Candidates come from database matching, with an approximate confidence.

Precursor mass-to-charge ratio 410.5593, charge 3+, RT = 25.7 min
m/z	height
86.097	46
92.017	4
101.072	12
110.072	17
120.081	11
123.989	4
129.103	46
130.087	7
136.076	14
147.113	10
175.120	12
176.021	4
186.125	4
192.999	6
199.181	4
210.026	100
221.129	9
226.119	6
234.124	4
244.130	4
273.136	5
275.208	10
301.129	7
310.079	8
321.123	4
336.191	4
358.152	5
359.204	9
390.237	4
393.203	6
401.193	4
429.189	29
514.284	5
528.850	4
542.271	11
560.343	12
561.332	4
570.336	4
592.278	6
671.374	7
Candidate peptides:
- HYGALQGLDKK (confident)
Calculated mass: 1228.6564 Da
Explained intensity: 53%
Cleavages seen: 8 of 10
Source protein: Phosphoglycerate mutase (Esi_0006_0075, D8LQF3)
Location: 161-171
Precursor neutral mass: 1228.656 Da
Order taken from the database: H1-Y2, G7-L8
Annotation: 86.097 -> Imm-L/I; 101.072 -> Imm-Q; 110.072 -> Imm-H; 129.103 -> y1-H2O; 130.087 -> y1-NH3; 136.076 -> Imm-Y; 147.113 -> y1; 273.136 -> a2; 275.208 -> y2; 301.129 -> b2; 336.191 -> y6-NH3 2+; 358.152 -> b3; 390.237 -> y3; 401.193 -> a4; 429.189 -> b4; 542.271 -> b5; 560.343 -> y5; 671.374 -> y6-NH3

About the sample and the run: Taxon: Ectocarpus siliculosus. Recorded for this sample: strain: Ec32; material: histones from isolated nuclei; extract: acid-extracted histones, SDS-PAGE gel band, protease digest. The proteins were cleaved with trypsin. Instrument: Q Exactive HF-X (fragmentation by HCD).